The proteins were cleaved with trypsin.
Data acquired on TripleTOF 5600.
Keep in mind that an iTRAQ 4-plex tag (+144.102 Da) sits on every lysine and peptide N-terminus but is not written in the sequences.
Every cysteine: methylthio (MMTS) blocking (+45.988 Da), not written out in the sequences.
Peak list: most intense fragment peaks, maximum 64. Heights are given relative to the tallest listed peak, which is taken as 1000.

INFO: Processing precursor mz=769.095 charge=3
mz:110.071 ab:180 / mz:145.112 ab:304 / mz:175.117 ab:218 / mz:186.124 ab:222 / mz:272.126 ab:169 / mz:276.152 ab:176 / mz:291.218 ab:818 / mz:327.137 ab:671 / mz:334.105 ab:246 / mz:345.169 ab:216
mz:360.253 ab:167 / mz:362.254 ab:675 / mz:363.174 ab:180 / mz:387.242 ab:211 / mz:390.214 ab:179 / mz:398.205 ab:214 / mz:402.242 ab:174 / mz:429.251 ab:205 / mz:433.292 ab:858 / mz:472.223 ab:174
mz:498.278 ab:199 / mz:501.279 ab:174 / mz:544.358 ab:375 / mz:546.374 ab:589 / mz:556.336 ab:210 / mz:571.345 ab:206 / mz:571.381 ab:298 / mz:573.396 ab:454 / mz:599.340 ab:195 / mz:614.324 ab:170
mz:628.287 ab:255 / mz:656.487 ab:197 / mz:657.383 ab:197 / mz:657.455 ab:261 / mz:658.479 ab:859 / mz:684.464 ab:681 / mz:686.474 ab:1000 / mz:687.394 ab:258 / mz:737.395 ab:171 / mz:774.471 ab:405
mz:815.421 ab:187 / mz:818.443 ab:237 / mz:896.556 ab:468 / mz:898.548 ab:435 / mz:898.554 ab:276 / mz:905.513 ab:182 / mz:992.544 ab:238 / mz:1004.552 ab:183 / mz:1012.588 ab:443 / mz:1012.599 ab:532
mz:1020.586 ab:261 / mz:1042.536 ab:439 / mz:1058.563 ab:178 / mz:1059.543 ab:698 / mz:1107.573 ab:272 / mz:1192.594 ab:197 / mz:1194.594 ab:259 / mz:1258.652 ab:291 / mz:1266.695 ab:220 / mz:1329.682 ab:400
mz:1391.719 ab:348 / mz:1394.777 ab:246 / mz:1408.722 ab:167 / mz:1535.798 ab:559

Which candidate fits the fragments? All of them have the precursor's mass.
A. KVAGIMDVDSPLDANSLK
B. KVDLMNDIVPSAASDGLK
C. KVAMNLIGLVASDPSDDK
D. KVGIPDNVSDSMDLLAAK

D, that is, KVGIPDNVSDSMDLLAAK. Ion matches (b and y): 1 for A, 1 for B, 2 for C and 14 for D.

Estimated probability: 99%
Peaks accounted for:
mz,ion
686.474,b4
658.479,a4
433.292,y3
291.218,y1
362.254,y2
546.374,y4
1012.599,b7
573.396,b3
774.471,y6
898.554,b6
1107.573,y9
1194.594,y10
334.105,DSM internal
992.544,y8
556.336,b8++
815.421,b13-NH3++
905.513,y7